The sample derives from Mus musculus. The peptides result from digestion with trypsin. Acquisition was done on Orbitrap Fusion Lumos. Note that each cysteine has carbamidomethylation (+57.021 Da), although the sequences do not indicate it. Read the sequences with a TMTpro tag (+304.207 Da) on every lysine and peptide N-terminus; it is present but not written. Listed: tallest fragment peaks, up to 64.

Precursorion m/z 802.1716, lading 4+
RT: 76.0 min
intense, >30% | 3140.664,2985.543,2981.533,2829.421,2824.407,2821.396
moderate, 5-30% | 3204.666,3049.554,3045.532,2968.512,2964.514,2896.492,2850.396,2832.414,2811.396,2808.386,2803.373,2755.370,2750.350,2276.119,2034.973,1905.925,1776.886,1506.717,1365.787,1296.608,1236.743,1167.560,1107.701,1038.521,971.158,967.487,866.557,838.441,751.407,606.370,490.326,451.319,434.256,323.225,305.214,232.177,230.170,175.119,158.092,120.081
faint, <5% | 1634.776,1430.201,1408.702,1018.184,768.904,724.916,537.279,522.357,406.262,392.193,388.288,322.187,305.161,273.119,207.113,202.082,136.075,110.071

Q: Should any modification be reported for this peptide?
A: Yes. To be listed: oxidation on M7.

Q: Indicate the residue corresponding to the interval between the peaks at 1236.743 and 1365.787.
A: Difference 129.044, in line with glutamate (E) (residue mass 129.043).

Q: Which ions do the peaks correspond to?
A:
* 175.12 = y1+ +R
* 322.19 = y2+ +F
* 537.28 = y4+ +QS
* 751.41 = y6+ +TL
* 838.44 = y7+ +S
* 967.49 = y8+ +E
* 1038.52 = y9+ +A
* 1167.56 = y10+ +E
* 1296.61 = y11+ +E
* 434.26 = b1+ +E
* 866.56 = b2+ +K
* 490.33 = b3++ +L
* 1107.70 = b4+ +Q
* 1236.74 = b5+ +E
* 1365.79 = b6+ +E
* 158.09 = y1-NH3+
* 305.16 = y2-NH3+
* 392.19 = y3-NH3+
* 1776.89 = y15-CH4SO+
* 1905.93 = y16-CH4SO+
* 2034.97 = y17-CH4SO+
* 2276.12 = y19-CH4SO+
* 2755.37 = y20-NH3+
* 406.26 = a1+
* 120.08 = F immonium
* 305.21 = tag ion

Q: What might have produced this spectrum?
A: EKLQEEM[+15.9949]LQREEAESTLQSFR, 0.99

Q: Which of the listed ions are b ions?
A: b1, b2, b3, b4, b5 and b6.

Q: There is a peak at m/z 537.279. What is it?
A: m/z 537.279: y4+, the last 4 residues (QSFR), charge 1+.

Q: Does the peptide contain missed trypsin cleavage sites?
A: 2 altogether: after K2 and R10.